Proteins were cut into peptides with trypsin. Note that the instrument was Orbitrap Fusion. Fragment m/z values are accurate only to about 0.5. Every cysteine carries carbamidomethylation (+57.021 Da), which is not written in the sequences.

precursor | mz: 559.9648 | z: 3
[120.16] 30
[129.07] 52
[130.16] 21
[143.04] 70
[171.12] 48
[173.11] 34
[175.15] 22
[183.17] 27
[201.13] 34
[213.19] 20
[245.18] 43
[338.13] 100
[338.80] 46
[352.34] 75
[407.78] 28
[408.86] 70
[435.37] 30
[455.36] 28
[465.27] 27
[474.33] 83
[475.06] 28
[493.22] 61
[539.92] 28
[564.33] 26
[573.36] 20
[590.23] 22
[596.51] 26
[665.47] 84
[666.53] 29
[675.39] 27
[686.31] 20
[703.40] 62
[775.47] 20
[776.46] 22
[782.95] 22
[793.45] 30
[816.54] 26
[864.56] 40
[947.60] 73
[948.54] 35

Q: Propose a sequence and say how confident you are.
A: LSDKELQAQTELFR (99%)

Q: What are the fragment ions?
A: 120.16 is Imm-F | 173.11 is a2+ | 175.15 is y1+ | 183.17 is b2-H2O+ | 201.13 is b2+ | 407.78 is b7++ | 435.37 is y3+ | 455.36 is y11+++ | 564.33 is y4+ | 573.36 is b5+ | 665.47 is y5+ | 666.53 is y5+ M+1 | 775.47 is y6-H2O+ | 776.46 is y6-NH3+ | 782.95 is y13++ | 793.45 is y6+ | 864.56 is y7+

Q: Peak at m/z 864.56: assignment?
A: At m/z 864.56 the ion is y7+, which denotes the last 7 residues (AQTELFR), charge 1+.

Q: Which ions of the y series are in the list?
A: y1, y3, y4, y5, y6, y7, y11 and y13.

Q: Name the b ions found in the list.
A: b2, b5 and b7.

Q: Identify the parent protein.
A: Protein translocase subunit SecA (secA, P57297), residues 38 to 51.